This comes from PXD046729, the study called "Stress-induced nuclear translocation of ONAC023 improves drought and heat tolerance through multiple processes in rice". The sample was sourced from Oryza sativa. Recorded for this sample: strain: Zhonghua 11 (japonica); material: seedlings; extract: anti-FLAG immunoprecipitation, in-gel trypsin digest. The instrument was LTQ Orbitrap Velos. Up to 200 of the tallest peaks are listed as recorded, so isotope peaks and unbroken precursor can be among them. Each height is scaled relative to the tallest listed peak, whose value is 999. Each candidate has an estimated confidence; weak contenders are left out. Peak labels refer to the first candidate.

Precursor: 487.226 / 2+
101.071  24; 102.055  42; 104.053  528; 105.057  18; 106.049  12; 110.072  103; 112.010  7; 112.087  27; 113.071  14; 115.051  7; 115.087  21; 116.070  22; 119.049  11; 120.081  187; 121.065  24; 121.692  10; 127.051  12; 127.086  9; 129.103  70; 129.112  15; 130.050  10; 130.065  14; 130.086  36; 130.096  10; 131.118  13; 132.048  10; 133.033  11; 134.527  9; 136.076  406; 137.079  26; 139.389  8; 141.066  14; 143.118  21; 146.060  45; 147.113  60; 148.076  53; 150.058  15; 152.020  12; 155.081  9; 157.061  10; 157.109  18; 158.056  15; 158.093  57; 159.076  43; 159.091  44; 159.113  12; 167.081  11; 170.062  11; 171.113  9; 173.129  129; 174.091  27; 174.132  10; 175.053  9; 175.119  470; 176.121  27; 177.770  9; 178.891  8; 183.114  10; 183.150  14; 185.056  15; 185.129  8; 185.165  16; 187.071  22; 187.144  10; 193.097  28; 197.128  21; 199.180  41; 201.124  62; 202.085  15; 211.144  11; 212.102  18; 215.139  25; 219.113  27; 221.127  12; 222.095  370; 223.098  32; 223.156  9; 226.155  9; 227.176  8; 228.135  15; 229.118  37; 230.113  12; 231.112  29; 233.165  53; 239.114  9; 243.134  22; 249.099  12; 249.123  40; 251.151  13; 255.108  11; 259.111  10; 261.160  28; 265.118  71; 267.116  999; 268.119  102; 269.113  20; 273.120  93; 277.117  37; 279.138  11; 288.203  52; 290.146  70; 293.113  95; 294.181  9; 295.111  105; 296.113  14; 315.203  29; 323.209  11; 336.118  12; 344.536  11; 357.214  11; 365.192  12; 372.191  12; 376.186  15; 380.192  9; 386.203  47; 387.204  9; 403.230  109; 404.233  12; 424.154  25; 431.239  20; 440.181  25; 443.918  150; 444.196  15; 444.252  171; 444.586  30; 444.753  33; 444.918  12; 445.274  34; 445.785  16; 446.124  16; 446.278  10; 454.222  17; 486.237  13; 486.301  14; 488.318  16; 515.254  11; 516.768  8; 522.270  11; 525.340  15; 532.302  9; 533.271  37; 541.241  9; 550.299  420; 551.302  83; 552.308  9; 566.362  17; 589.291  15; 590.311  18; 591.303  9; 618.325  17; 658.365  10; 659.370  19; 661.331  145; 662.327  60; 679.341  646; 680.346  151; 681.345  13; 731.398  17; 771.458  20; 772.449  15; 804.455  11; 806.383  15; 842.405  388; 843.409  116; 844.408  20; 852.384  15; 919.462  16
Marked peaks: [(175.119, "y1 +R"), (290.146, "y2 +D"), (403.230, "y3 +L"), (550.299, "y4 +F"), (679.341, "y5 +E"), (157.109, "y1-H2O"), (158.093, "y1-NH3"), (273.120, "y2-NH3"), (386.203, "y3-NH3"), (533.271, "y4-NH3"), (661.331, "y5-H2O"), (197.128, "b2-H3PO4"), (201.124, "int LD-CO"), (229.118, "int LD"), (233.165, "int FL-CO"), (249.123, "int EF-CO"), (259.111, "int EF-H2O"), (261.160, "int FL"), (277.117, "int EF"), (376.186, "int FLD"), (102.055, "E immonium"), (112.087, "R-NH3 immonium"), (120.081, "F immonium"), (129.112, "R immonium"), (176.121, "y1 iso1"), (387.204, "y3-NH3 iso1"), (404.233, "y3 iso1"), (551.302, "y4 iso1"), (552.308, "y4 iso2"), (662.327, "y5-H2O iso1"), (680.346, "y5 iso1"), (681.345, "y5 iso2")]
Hits:
* IT[Phospho]EFLDR	near certain
Mods: phosphorylation on T2
Molecular formula: C40H65N10O16P
Monoisotopic mass: 972.4318 Da
Backbone bonds with an ion: 5 of 6